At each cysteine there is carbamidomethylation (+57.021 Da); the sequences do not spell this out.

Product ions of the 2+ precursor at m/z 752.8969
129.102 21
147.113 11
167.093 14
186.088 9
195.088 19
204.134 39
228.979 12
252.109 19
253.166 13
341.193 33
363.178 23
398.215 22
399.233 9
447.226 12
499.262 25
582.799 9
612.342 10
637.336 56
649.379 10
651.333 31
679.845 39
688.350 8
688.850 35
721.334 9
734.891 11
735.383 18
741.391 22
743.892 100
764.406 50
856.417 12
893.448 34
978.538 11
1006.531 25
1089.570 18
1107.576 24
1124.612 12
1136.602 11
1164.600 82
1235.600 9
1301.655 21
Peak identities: 147.113 [y1]; 204.134 [y2]; 341.193 [y3]; 398.215 [y4]; 499.262 [y5]; 612.342 [y6]; 741.391 [y7]; 856.417 [y8]; 1235.600 [y11]; 399.233 [b3]; 649.379 [b5]; 764.406 [b6]; 893.448 [b7]; 447.226 [b7^2+]; 1006.531 [b8]; 1107.576 [b9]; 1164.600 [b10]; 582.799 [b10^2+]; 1301.655 [b11]; 651.333 [b11^2+]; 679.845 [b12^2+]; 129.102 [y1-H2O]; 253.166 [b2-NH3]; 1089.570 [b9-H2O]; 978.538 [a8]; 1136.602 [a10]; 743.892 [precursor-H2O^2+]; 167.093 [int GH-CO]; 195.088 [int GH]; 252.109 [int GHG]
Best candidate: IREHLDEITGHGK, very strong
Mods: none
Elemental formula: C64H105N21O21
Calculated mass: 1503.7794 Da
Precursor error: -0.1 ppm
Bond coverage: 10 of 12
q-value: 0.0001
Measured neutral mass: 1503.779 Da
Order taken from the database: I1-R2, H4-L5

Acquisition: Conditions of this sample: organism: Metallosphaera javensis; material: whole cells; treatment: none (host monoculture). The protease here was trypsin. Instrument: Orbitrap Exploris 480; fragmentation: HCD.